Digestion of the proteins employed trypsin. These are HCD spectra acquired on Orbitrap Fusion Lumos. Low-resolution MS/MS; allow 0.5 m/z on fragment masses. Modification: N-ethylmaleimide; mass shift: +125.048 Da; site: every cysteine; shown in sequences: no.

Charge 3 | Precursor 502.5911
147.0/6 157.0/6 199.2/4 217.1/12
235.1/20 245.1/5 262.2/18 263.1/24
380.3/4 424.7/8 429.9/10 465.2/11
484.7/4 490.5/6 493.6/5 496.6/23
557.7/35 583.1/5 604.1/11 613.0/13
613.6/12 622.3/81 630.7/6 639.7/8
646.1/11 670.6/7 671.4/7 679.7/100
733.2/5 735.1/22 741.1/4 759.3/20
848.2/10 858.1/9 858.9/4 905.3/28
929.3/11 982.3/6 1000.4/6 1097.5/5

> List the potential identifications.
FDENAAVLIRDDK
Posterior probability: 99%

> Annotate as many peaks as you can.
| m/z | ion |
|---|---|
| 147.0 | y1 |
| 262.2 | y2 |
| 646.1 | y5 |
| 759.3 | y6 |
| 380.3 | y6²⁺ |
| 429.9 | y7²⁺ |
| 929.3 | y8 |
| 465.2 | y8²⁺ |
| 1000.4 | y9 |
| 557.7 | y10²⁺ |
| 622.3 | y11²⁺ |
| 679.7 | y12²⁺ |
| 263.1 | b2 |
| 982.3 | y9-H2O |
| 1097.5 | y10-NH3 |
| 235.1 | a2 |
| 496.6 | precursor-H2O³⁺ |

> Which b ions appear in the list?
b2.

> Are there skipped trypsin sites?
The chain stayed uncut after R10, which makes 1.

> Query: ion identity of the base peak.
m/z 679.7 is y12²⁺: the last 12 residues (DENAAVLIRDDK), charge 2+.